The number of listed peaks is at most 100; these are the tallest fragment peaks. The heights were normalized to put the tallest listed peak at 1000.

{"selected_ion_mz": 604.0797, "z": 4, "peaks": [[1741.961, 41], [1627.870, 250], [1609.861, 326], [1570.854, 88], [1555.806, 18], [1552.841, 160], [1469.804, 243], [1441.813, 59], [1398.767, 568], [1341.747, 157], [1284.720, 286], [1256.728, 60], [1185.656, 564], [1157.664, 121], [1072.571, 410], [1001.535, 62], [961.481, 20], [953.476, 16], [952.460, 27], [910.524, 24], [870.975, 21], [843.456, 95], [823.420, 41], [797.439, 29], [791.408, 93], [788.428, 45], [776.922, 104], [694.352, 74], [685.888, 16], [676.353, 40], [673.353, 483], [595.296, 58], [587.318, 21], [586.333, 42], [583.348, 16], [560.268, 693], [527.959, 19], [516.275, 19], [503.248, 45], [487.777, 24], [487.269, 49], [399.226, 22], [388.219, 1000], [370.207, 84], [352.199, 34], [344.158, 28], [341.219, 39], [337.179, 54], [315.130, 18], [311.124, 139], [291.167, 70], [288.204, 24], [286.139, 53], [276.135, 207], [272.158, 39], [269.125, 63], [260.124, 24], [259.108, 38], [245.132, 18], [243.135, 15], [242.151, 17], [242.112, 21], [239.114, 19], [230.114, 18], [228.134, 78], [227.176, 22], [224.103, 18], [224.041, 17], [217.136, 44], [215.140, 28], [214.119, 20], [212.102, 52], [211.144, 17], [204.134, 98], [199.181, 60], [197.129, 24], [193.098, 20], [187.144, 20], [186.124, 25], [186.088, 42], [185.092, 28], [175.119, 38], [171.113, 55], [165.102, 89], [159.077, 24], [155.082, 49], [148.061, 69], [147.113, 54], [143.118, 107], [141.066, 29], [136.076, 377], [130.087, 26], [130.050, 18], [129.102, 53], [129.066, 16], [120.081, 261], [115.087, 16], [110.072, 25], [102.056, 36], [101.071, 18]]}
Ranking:
* FQLAGHHPIALVGGATGLIGDPSGK (almost certain, 99%)
Mods: none; Molecular formula: C109H173N31O31; Precursor error: -0.7 ppm; Explained intensity: 79%; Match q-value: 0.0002; Protein's organism: Bacillus subtilis; Residues whose order the peaks leave open: F1-Q2, L3-I9
Matched peaks: 388.219 is y4; 560.268 is y6; 1398.767 is b14; 1185.656 is b11; 673.353 is y7; 1072.571 is b10; 1609.861 is b17-18; 1284.720 is b12; 120.081 is imm F; 1627.870 is b17; 1469.804 is b15; 276.135 is b2; 1552.841 is b16-18; 1341.747 is b13; 1157.664 is a11; 143.118 is int. GL-28; 776.922 is b16-18^2; 204.134 is y2; 843.456 is y9; 1570.854 is b16; 370.207 is y4-18; 291.167 is y3; 1001.535 is b9; 199.181 is int. LI-28; 1256.728 is a12; 1441.813 is a15; 171.113 is int. GL; 337.179 is y7^2; 147.113 is y1; 286.139 is int. IGD; 129.102 is y1-18; 212.102 is int. GAT-18; 503.248 is y5; 186.088 is int. GGA; 1741.961 is y19-18; 341.219 is int. ALVG; 259.108 is b2-17; 141.066 is int. TG-18; 185.092 is int. PS; 130.087 is y1-17; 110.072 is imm H; 186.124 is y2-18; 159.077 is int. TG; 399.226 is int. LIGD; 227.176 is int. LI; 870.975 is b18^2; 242.112 is int. PSG; 214.119 is int. VGG; 101.071 is imm Q; 230.114 is int. GAT; 224.103 is int. PSG-18; 242.151 is int. QL; 211.144 is int. PI; 129.066 is int. AG

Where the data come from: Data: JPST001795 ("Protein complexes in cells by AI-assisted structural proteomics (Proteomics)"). Organism(s): Bacillus subtilis subsp. subtilis str. 168. In-cell crosslinking mass spectrometry (DSSO crosslinker) and co-fractionation mass spectrometry were combined to identify protein–protein interactions in Bacillus subtilis 168. The interactions were then modelled with AlphaFold-Multimer. A whole-cell label-free proteome of untreated cells was used to estimate protein abundance. Recorded for this sample: strain: 168. Digestion protease: trypsin. Acquisition instrument: Q Exactive.